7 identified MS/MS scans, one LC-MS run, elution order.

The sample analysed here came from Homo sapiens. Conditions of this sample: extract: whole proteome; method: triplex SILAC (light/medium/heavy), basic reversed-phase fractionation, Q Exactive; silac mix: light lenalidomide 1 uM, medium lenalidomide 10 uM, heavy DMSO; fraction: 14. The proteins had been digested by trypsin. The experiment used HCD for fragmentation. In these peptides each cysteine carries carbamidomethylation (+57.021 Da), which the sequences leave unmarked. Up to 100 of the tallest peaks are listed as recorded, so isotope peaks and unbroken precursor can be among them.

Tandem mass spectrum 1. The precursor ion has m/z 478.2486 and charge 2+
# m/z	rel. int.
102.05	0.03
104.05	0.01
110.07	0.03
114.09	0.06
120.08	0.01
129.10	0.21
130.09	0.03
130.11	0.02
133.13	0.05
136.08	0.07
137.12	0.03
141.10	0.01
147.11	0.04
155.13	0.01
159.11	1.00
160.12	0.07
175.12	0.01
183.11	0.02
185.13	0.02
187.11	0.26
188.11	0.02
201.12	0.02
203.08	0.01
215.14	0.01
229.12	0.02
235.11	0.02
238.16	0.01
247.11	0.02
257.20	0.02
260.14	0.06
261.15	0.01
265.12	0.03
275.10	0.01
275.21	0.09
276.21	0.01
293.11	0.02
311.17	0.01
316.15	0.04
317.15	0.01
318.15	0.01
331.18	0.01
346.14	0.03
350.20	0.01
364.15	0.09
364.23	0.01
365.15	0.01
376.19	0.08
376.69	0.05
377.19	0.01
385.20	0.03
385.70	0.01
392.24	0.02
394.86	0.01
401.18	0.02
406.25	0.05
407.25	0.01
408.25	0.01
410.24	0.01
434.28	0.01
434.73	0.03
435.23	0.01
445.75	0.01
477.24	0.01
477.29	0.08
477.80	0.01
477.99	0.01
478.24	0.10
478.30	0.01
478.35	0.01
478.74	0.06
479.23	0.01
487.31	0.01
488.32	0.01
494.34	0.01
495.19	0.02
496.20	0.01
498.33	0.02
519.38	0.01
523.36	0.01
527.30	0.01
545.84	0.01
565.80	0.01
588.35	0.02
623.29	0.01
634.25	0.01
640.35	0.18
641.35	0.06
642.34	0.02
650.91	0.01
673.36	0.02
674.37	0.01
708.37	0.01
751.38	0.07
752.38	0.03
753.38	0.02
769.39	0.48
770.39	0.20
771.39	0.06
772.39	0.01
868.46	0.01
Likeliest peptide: SVEYAMKK
Confidence: confident
Not ruled out: none
Peaks accounted for: 147.11 [y1 +K]; 275.21 [y2 +K]; 406.25 [y3 +M]; 640.35 [y5 +YA]; 769.39 [y6 +E]; 385.20 [y6++]; 868.46 [y7 +V]; 434.73 [y7++]; 187.11 [b2 +SV]; 316.15 [b3 +E]; 129.10 [y1-H2O]; 130.09 [y1-NH3]; 257.20 [y2-H2O]; 751.38 [y6-H2O]; 376.19 [y6-H2O++]; 159.11 [a2]; 201.12 [internal-VE-CO]; 203.08 [internal-AM]; 229.12 [internal-VE]; 235.11 [internal-YA]; 260.14 [internal-MK]; 265.12 [internal-EY-CO]; 275.10 [internal-EY-H2O]; 293.11 [internal-EY]; 331.18 [internal-AMK]; 346.14 [internal-EYA-H2O]; 364.15 [internal-EYA]; 495.19 [internal-EYAM]; 102.05 [imm. E]; 104.05 [imm. M]; 136.08 [imm. Y]; 130.11 [y1-H2O iso1]; 160.12 [a2 iso1]; 188.11 [b2 iso1]; 261.15 [internal-MK iso1]; 276.21 [y2 iso1]; 317.15 [b3 iso1]; 365.15 [internal-EYA iso1]; 376.69 [y6-H2O++ iso1]; 377.19 [y6-H2O++ iso2]; 385.70 [y6++ iso1]; 407.25 [y3 iso1]; 435.23 [y7++ iso1]; 496.20 [internal-EYAM iso1]; 641.35 [y5 iso1]; 752.38 [y6-H2O iso1]; 753.38 [y6-H2O iso2]; 770.39 [y6 iso1]; 771.39 [y6 iso2]; 772.39 [y6 iso3]

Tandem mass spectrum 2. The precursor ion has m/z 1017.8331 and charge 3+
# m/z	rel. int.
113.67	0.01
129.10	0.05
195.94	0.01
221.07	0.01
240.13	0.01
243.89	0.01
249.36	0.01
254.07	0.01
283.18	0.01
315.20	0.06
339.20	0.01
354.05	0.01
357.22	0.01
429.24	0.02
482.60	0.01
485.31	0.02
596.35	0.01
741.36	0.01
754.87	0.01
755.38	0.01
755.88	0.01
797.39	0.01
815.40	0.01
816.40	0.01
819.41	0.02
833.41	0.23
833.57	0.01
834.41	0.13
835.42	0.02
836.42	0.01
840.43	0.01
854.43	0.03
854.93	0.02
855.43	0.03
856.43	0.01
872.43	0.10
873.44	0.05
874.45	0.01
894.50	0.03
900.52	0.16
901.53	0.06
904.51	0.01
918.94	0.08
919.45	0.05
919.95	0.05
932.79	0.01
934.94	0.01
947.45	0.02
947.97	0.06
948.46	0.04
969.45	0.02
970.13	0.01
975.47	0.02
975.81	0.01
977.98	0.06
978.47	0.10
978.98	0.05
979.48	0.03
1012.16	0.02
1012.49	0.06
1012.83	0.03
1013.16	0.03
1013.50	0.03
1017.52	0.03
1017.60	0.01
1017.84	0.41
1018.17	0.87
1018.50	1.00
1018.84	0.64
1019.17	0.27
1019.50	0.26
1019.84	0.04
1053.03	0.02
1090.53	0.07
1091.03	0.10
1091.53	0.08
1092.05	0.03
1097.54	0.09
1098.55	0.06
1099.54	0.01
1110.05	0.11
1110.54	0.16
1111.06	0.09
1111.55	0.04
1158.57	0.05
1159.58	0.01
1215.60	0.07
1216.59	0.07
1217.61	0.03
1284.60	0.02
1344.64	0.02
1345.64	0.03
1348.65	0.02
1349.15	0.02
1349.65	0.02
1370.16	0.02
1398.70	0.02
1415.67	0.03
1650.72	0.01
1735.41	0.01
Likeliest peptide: KEVKEEEPGAPGKEGAAEGPLDPSGYNPAK
Confidence: probable
Not ruled out: none
Peaks accounted for: 315.20 [y3 +PAK]; 429.24 [y4 +N]; 833.41 [y8]; 1158.57 [y11 +PLD]; 1215.60 [y12 +G]; 1344.64 [y13 +E]; 1415.67 [y14 +A]; 977.98 [y20++]; 1090.53 [y23++ +PGA]; 357.22 [b3 +KEV]; 485.31 [b4 +K]; 872.43 [b7 +EEE]; 1097.54 [b10 +PGA]; 754.87 [b14++]; 854.43 [b17++ +GAA]; 918.94 [b18++ +E]; 947.45 [b19++ +G]; 1110.05 [b22++ +PLD]; 129.10 [y1-H2O]; 815.40 [y8-H2O]; 240.13 [b2-H2O]; 339.20 [b3-H2O]; 1012.16 [p-NH3+++]; 1017.84 [p+++]; 283.18 [internal-PGK]; 755.38 [b14++ iso1]; 755.88 [b14++ iso2]; 834.41 [y8 iso1]; 835.42 [y8 iso2]; 836.42 [y8 iso3]; 854.93 [b17++ iso1]; 855.43 [b17++ iso2]; 873.44 [b7 iso1]; 874.45 [b7 iso2]; 919.45 [b18++ iso1]; 919.95 [b18++ iso2]; 978.47 [y20++ iso1]; 978.98 [y20++ iso2]; 979.48 [y20++ iso3]; 1012.49 [p-NH3+++ iso1]; 1012.83 [p-NH3+++ iso2]; 1013.16 [p-NH3+++ iso3]; 1018.17 [p+++ iso1]; 1018.50 [p+++ iso2]; 1018.84 [p+++ iso3]; 1091.03 [y23++ iso1]; 1091.53 [y23++ iso2]; 1098.55 [b10 iso1]; 1099.54 [b10 iso2]; 1110.54 [b22++ iso1]; 1159.58 [y11 iso1]; 1216.59 [y12 iso1]

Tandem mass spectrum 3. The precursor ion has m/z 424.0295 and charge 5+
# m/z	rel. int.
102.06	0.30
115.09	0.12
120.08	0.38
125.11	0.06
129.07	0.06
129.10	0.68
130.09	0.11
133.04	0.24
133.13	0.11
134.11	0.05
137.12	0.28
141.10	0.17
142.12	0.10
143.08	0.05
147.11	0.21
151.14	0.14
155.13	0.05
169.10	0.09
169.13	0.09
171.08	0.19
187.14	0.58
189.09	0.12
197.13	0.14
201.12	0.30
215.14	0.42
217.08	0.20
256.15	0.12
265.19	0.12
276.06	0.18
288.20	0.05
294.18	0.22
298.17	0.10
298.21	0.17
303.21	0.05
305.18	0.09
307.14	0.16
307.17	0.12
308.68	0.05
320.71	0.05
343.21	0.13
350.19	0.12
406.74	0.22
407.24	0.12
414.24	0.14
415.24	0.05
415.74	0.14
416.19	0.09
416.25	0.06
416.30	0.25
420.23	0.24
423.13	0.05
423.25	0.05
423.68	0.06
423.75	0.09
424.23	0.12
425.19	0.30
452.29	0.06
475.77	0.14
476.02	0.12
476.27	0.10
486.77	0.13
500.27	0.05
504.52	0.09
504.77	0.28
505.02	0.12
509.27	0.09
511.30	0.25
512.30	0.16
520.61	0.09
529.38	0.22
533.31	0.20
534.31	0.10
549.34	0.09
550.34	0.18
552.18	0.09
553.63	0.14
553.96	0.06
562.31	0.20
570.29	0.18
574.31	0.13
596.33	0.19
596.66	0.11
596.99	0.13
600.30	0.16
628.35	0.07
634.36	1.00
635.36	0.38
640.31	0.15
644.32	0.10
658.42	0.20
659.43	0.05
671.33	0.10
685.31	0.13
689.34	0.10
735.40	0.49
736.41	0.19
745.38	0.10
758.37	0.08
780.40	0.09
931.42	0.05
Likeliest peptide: TDIKVVDRDSEEAEIIRK
Confidence: probable
Not ruled out: none
Peaks accounted for: 147.11 [y1 +K]; 303.21 [y2 +R]; 416.30 [y3 +I]; 529.38 [y4 +I]; 265.19 [y4++]; 658.42 [y5 +E]; 780.40 [y13++]; 520.61 [y13+++]; 553.63 [y14+++ +V]; 596.33 [y15+++ +K]; 217.08 [b2 +TD]; 129.10 [y1-H2O]; 130.09 [y1-NH3]; 320.71 [y5-H2O++]; 189.09 [a2]; 102.06 [imm. E]; 553.96 [y14+++ iso1]; 659.43 [y5 iso1]

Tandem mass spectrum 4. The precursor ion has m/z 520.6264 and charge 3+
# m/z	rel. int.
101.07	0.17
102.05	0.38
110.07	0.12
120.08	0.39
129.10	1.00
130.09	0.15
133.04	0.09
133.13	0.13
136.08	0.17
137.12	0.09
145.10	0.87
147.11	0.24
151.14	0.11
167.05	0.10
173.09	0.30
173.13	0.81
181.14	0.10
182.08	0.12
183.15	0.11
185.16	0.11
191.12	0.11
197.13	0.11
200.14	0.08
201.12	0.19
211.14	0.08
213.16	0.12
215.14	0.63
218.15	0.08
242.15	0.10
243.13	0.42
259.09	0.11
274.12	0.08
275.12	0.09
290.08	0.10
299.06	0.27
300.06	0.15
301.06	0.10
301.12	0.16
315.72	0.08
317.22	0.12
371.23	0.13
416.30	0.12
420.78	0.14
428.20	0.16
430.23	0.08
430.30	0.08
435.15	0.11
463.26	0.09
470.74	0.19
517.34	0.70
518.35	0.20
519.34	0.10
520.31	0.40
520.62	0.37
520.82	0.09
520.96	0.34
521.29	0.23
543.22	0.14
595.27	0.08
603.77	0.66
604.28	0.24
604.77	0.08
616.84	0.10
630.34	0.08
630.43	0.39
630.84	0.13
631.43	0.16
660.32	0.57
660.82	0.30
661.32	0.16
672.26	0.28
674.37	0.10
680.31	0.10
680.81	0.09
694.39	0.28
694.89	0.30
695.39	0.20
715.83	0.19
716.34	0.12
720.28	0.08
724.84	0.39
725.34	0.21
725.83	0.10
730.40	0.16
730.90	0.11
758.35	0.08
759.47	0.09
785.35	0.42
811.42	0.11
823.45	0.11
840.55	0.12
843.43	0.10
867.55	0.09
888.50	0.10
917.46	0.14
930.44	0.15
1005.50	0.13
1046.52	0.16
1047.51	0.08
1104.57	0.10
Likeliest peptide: TAKELEEEITLRK
Confidence: confident
Not ruled out: none
Peaks accounted for: 147.11 [y1 +K]; 416.30 [y3 +LR]; 517.34 [y4 +T]; 630.43 [y5 +I]; 315.72 [y5++]; 759.47 [y6 +E]; 888.50 [y7 +E]; 630.34 [y10++ +ELE]; 694.39 [y11++ +K]; 463.26 [y11+++]; 173.09 [b2 +TA]; 430.23 [b4 +KE]; 930.44 [b8]; 129.10 [y1-H2O]; 130.09 [y1-NH3]; 200.14 [y3-NH3++]; 371.23 [y6-H2O++]; 145.10 [a2]; 520.62 [p+++]; 102.05 [imm. E]; 518.35 [y4 iso1]; 520.96 [p+++ iso1]; 521.29 [p+++ iso2]; 630.84 [y10++ iso1]; 631.43 [y5 iso1]
Likely also present: TAGVKVETTEDLVAK (3+), giving 218.15 [y2]; 317.22 [y3]; 430.30 [y4]; 674.37 [y6]; 1005.50 [y9]; 1104.57 [y10]

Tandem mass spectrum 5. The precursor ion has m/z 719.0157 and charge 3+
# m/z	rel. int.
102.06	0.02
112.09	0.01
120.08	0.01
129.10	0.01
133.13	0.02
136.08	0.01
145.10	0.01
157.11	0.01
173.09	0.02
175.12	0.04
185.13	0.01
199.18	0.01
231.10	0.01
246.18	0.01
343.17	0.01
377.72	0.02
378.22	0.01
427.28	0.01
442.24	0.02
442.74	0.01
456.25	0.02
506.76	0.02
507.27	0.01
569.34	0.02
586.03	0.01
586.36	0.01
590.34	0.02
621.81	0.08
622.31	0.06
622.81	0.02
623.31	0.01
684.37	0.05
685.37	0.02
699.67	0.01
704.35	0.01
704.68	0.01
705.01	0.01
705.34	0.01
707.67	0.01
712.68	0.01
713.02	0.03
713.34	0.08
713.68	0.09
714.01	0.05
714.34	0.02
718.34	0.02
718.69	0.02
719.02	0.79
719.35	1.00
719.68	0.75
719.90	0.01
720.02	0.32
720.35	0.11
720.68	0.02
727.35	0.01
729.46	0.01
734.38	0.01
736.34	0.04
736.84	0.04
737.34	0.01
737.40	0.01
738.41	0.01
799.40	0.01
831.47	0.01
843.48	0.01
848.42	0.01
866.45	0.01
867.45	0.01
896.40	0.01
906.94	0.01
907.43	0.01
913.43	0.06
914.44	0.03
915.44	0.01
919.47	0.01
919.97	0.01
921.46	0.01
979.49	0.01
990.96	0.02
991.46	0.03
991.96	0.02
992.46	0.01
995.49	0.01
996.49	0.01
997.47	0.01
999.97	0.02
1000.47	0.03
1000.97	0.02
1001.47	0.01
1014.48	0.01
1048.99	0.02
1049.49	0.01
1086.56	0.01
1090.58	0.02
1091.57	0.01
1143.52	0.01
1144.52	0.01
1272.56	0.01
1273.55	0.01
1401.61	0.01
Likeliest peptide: RGEIIDNDTEEEFYLRR
Confidence: confident
Not ruled out: none
Peaks accounted for: 175.12 [y1 +R]; 377.72 [y5++]; 442.24 [y6++ +E]; 506.76 [y7++ +E]; 621.81 [y9++ +TE]; 736.34 [y11++ +ND]; 906.94 [y14++ +IID]; 999.97 [y16++ +GE]; 343.17 [b3 +RGE]; 456.25 [b4 +I]; 569.34 [b5 +I]; 684.37 [b6 +D]; 913.43 [b8 +ND]; 1014.48 [b9 +T]; 1143.52 [b10 +E]; 1272.56 [b11 +E]; 1401.61 [b12 +E]; 990.96 [b16++]; 157.11 [y1-H2O]; 427.28 [y3-NH3]; 590.34 [y4-NH3]; 737.40 [y5-NH3]; 866.45 [y6-NH3]; 995.49 [y7-NH3]; 991.46 [y16-NH3++]; 896.40 [b8-NH3]; 713.02 [p-H2O+++]; 713.34 [p-NH3+++]; 719.02 [p+++]; 231.10 [internal-TE]; 102.06 [imm. E]; 112.09 [imm. R-NH3]; 120.08 [imm. F]; 136.08 [imm. Y]; 378.22 [y5++ iso1]; 442.74 [y6++ iso1]; 507.27 [y7++ iso1]; 622.31 [y9++ iso1]; 622.81 [y9++ iso2]; 623.31 [y9++ iso3]; 685.37 [b6 iso1]; 713.68 [p-NH3+++ iso1]; 714.01 [p-NH3+++ iso2]; 714.34 [p-NH3+++ iso3]; 719.35 [p+++ iso1]; 719.68 [p+++ iso2]; 720.02 [p+++ iso3]; 736.84 [y11++ iso1]; 737.34 [y11++ iso2]; 738.41 [y5-NH3 iso1]; 867.45 [y6-NH3 iso1]; 907.43 [y14++ iso1]; 914.44 [b8 iso1]; 915.44 [b8 iso2]; 991.96 [y16-NH3++ iso1]; 992.46 [y16-NH3++ iso2]; 996.49 [y7-NH3 iso1]; 1000.47 [y16++ iso1]; 1000.97 [y16++ iso2]; 1001.47 [y16++ iso3]; 1144.52 [b10 iso1]; 1273.55 [b11 iso1]

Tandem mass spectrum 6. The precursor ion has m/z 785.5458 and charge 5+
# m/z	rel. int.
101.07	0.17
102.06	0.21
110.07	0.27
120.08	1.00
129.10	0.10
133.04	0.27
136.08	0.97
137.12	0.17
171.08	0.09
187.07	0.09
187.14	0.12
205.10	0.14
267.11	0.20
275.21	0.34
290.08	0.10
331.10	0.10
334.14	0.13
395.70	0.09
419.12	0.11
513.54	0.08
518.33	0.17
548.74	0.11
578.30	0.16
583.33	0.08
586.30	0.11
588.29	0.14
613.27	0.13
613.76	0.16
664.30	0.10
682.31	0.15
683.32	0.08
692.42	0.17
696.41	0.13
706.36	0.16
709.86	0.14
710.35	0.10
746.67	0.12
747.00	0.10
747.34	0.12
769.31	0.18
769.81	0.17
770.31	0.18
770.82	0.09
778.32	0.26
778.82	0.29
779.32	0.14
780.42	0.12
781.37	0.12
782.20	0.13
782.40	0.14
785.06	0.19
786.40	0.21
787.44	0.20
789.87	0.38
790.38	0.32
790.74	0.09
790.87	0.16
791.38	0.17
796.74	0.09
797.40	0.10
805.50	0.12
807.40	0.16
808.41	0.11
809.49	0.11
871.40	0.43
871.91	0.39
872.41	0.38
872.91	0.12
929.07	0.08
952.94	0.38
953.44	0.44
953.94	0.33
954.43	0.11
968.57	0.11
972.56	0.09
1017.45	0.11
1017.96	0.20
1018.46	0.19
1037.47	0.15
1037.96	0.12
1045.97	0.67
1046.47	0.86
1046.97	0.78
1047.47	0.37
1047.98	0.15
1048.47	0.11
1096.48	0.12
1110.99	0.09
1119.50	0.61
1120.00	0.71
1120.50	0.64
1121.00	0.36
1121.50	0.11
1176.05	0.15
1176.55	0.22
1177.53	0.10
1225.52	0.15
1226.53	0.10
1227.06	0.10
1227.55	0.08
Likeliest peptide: IQHAQQTCEECSTLFGEYYCDICHLFDKDKK
Confidence: confident
Not ruled out: none
Peaks accounted for: 275.21 [y2 +KK]; 518.33 [y4 +KD]; 780.42 [y6 +FD]; 709.86 [y11++]; 789.87 [y12++ +C]; 871.40 [y13++ +Y]; 952.94 [y14++ +Y]; 1017.45 [y15++ +E]; 1045.97 [y16++ +G]; 1119.50 [y17++ +F]; 746.67 [y17+++]; 1176.05 [y18++ +L]; 578.30 [b5]; 706.36 [b6 +Q]; 807.40 [b7 +T]; 1096.48 [b9 +CE]; 548.74 [b9++]; 1225.52 [b10 +E]; 613.27 [b10++]; 129.10 [y1-H2O]; 781.37 [y12-NH3++]; 1110.99 [y17-NH3++]; 395.70 [b7-NH3++]; 778.32 [b13-H2O++]; 778.82 [b13-NH3++]; 187.07 [internal-GE]; 205.10 [internal-FG]; 290.08 [internal-CE]; 334.14 [internal-FGE]; 419.12 [internal-CEE]; 101.07 [imm. Q]; 102.06 [imm. E]; 110.07 [imm. H]; 120.08 [imm. F]; 133.04 [imm. C(cam)]; 136.08 [imm. Y]; 613.76 [b10++ iso1]; 710.35 [y11++ iso1]; 747.00 [y17+++ iso1]; 747.34 [y17+++ iso2]; 779.32 [b13-NH3++ iso1]; 790.38 [y12++ iso1]; 790.87 [y12++ iso2]; 791.38 [y12++ iso3]; 871.91 [y13++ iso1]; 872.41 [y13++ iso2]; 872.91 [y13++ iso3]; 953.44 [y14++ iso1]; 953.94 [y14++ iso2]; 1017.96 [y15++ iso1]; 1018.46 [y15++ iso2]; 1046.47 [y16++ iso1]; 1046.97 [y16++ iso2]; 1047.47 [y16++ iso3]; 1120.00 [y17++ iso1]; 1120.50 [y17++ iso2]; 1121.00 [y17++ iso3]; 1176.55 [y18++ iso1]; 1226.53 [b10 iso1]

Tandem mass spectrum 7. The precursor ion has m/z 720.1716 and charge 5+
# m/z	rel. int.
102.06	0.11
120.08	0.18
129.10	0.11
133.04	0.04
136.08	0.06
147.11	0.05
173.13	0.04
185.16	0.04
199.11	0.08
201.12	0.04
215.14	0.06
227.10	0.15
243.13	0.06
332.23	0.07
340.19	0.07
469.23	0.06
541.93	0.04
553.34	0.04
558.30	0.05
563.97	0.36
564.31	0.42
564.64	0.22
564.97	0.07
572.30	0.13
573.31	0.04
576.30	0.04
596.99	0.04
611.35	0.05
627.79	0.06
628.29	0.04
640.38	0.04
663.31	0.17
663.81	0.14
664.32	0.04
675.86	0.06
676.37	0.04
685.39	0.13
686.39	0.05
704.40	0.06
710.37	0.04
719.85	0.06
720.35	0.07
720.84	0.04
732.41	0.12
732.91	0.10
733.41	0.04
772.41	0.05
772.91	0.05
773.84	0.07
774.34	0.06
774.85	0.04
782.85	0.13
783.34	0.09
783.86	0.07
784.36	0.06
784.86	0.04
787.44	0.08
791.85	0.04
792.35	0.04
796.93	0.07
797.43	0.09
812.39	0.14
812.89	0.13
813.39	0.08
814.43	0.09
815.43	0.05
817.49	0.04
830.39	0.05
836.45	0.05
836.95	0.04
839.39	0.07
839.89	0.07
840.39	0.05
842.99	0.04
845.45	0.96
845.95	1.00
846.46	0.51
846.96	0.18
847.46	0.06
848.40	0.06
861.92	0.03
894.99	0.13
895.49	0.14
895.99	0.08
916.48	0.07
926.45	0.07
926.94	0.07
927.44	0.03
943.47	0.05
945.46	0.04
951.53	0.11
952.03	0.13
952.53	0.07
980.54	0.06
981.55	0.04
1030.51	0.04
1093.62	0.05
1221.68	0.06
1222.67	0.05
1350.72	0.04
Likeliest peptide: NKESLLEESFCGTSIIVPELEGALYLKEDGKK
Confidence: confident
Not ruled out: none
Peaks accounted for: 147.11 [y1 +K]; 332.23 [y3 +GK]; 576.30 [y5 +ED]; 704.40 [y6 +K]; 980.54 [y8 +YL]; 1093.62 [y9 +L]; 1221.68 [y11 +GA]; 611.35 [y11++]; 1350.72 [y12 +E]; 675.86 [y12++]; 732.41 [y13++ +L]; 796.93 [y14++ +E]; 845.45 [y15++ +P]; 563.97 [y15+++]; 894.99 [y16++ +V]; 596.99 [y16+++]; 951.53 [y17++ +I]; 572.30 [b5]; 685.39 [b6 +L]; 814.43 [b7 +E]; 943.47 [b8 +E]; 1030.51 [b9 +S]; 791.85 [b14++]; 848.40 [b15++ +I]; 129.10 [y1-H2O]; 836.45 [y15-H2O++]; 926.45 [b8-NH3]; 782.85 [b14-H2O++]; 783.34 [b14-NH3++]; 839.39 [b15-H2O++]; 945.46 [b17-H2O++]; 173.13 [internal-SL-CO]; 199.11 [internal-PE-CO]; 201.12 [internal-SL]; 215.14 [internal-LE-CO]; 227.10 [internal-PE]; 243.13 [internal-LE]; 340.19 [internal-PEL]; 469.23 [internal-PELE]; 102.06 [imm. E]; 120.08 [imm. F]; 133.04 [imm. C(cam)]; 136.08 [imm. Y]; 564.31 [y15+++ iso1]; 564.64 [y15+++ iso2]; 564.97 [y15+++ iso3]; 573.31 [b5 iso1]; 676.37 [y12++ iso1]; 686.39 [b6 iso1]; 732.91 [y13++ iso1]; 733.41 [y13++ iso2]; 792.35 [b14++ iso1]; 797.43 [y14++ iso1]; 815.43 [b7 iso1]; 836.95 [y15-H2O++ iso1]; 839.89 [b15-H2O++ iso1]; 840.39 [b15-H2O++ iso2]; 845.95 [y15++ iso1]; 846.46 [y15++ iso2]; 846.96 [y15++ iso3]; 895.49 [y16++ iso1]; 895.99 [y16++ iso2]; 952.03 [y17++ iso1]; 952.53 [y17++ iso2]; 981.55 [y8 iso1]